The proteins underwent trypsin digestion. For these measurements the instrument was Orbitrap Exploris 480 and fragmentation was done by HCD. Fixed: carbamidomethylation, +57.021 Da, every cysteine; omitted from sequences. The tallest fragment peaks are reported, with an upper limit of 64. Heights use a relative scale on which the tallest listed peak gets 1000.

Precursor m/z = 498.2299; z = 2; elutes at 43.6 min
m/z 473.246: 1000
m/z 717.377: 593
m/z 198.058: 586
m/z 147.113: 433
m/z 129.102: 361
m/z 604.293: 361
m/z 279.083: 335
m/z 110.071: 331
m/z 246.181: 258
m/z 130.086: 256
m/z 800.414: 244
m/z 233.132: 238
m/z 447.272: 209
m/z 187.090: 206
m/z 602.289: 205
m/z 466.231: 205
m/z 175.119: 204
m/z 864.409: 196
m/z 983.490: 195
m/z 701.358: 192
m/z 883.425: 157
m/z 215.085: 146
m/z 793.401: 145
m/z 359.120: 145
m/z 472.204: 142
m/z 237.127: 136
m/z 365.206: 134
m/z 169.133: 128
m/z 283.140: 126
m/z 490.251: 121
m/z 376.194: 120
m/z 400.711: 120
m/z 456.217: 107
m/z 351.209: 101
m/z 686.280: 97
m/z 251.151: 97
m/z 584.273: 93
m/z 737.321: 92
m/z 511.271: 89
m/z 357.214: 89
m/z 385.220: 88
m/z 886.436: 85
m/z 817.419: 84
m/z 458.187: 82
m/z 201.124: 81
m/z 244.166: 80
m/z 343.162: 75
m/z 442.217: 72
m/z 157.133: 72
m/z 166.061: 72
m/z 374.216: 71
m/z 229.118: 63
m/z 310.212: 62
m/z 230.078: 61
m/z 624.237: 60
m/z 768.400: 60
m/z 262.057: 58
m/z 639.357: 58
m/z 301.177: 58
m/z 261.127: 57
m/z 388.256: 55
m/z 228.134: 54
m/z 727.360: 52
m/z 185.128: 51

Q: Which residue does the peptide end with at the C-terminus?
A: Lysine, K.

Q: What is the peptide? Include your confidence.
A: {"MM(ox)INDEVK": 0.95, "M(ox)MINDEVK": 0.05}
The doubt is over which residue is modified.

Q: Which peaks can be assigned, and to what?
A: [(717.377, "y6"), (147.113, "y1"), (129.102, "y1-H2O"), (604.293, "y5"), (279.083, "b2"), (246.181, "y2"), (130.086, "y1-NH3"), (800.414, "y7-CH4SO"), (466.231, "p-CH4SO++"), (864.409, "y7"), (215.085, "b2-CH4SO"), (359.120, "NDE internal"), (472.204, "INDE internal"), (490.251, "y4"), (686.280, "b6-CH4SO"), (357.214, "y3-H2O"), (458.187, "NDEV internal"), (343.162, "IND internal")]
Further peaks fit a co-eluting peptide: M(ox)IIHPGQVEPSNR (3+, m/z 498.59): y1 175.119, b2 261.127, y3 376.194, y4 473.246, b4 511.271, y5 602.289, y6 701.358, b7 793.401, y8 886.436, y9 983.490